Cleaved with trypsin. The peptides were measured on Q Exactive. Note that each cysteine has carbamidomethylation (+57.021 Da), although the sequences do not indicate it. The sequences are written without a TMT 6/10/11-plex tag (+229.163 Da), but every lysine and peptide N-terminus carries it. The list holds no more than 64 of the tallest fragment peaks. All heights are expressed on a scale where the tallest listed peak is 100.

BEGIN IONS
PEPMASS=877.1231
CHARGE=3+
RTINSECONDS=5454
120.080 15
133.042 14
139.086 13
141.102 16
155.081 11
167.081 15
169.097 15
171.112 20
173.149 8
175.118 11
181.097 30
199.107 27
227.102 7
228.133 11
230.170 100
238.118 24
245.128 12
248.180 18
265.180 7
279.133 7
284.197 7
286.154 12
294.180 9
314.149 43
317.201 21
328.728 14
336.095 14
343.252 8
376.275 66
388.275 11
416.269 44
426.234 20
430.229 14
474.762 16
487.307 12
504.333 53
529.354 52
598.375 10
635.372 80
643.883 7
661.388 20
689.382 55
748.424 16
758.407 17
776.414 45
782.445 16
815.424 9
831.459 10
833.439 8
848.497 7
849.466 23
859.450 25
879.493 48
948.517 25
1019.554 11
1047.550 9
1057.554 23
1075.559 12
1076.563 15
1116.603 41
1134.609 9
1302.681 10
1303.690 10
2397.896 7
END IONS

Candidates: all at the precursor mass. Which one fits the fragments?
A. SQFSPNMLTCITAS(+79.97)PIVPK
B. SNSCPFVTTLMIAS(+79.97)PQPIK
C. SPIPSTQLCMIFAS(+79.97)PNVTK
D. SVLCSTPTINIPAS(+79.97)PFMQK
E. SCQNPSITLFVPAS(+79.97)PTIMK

D, peptide SVLCSTPTINIPAS(+79.97)PFMQK. The counts of b and y ions that match are 3 for A, 2 for B, 2 for C, 12 for D and 2 for E.

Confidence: 99%
Identified fragments: 376.275 = y1; 504.333 = y2; 635.372 = y3; 782.445 = y4; 879.493 = y5; 317.201 = b1; 416.269 = b2; 529.354 = b3; 689.382 = b4; 776.414 = b5; 1075.559 = b8; 1302.681 = b10; 487.307 = y2-NH3; 948.517 = y6-H3PO4; 474.762 = y6-H3PO4²⁺; 1019.554 = y7-H3PO4; 1116.603 = y8-H3PO4; 758.407 = b5-H2O; 859.450 = b6-H2O; 1057.554 = b8-H2O; 388.275 = a2; 661.388 = a4; 748.424 = a5; 141.102 = int. PA-CO; 169.097 = int. PA; 171.112 = int. TP-CO; 181.097 = int. TP-H2O; 199.107 = int. TP; 228.133 = int. IN; 245.128 = int. PF; 336.095 = int. PAS(+79.97); 426.234 = int. PTIN; 120.080 = imm(F); 133.042 = imm(C(cam)); 230.170 = tag ion; 1076.563 = b8 13C; 1303.690 = b10 13C